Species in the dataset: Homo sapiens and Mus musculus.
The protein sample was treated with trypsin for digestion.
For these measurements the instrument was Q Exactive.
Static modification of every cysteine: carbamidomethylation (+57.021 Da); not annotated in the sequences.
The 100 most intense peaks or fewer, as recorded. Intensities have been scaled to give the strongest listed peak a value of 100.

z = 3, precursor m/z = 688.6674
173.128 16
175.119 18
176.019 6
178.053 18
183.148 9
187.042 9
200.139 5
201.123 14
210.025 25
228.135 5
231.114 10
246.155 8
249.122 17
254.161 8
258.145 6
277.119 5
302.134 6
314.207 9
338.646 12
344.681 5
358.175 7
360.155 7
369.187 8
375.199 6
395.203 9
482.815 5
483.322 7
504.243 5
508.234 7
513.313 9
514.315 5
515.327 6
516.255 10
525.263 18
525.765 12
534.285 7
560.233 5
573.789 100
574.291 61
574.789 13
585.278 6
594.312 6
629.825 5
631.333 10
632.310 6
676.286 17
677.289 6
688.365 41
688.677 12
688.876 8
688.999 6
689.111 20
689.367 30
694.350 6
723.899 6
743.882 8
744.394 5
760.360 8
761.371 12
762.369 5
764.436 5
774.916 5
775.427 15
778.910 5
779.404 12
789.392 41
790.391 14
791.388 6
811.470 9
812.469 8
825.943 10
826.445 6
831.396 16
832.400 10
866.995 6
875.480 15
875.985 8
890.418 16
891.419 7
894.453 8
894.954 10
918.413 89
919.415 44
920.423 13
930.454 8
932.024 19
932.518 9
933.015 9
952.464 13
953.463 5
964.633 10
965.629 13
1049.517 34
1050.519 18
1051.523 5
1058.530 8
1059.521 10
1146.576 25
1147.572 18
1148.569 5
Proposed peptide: EFTEAVEAKQ(+0.98)VAQQEAER - 0.98
Modifications: deamidation on Q10 | Molecular formula: C87H138N24O34 | Precursor error: -0.2 ppm | Bond coverage: 14 of 17 | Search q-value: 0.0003 | Order not fixed by the main ion series: E1-F2, T3-E4, A16-E17
Fragment ions: y1 = 175.12; a2 = 249.12; y7 = 831.40; y14^2 = 779.40; y9 = 1059.52; y16^2 13C = 894.95; y7 13C = 832.40; y8 = 930.45; y16^2 = 894.45; y13^2 = 743.88; y6 = 760.36; b3-18 = 360.16; y3-17 = 358.18; y10^2 = 594.31; y5 = 632.31; y12^2 = 694.35; y3 = 375.20; y11^2 = 629.83; y4 = 504.24; b2 = 277.12; b5-18 = 560.23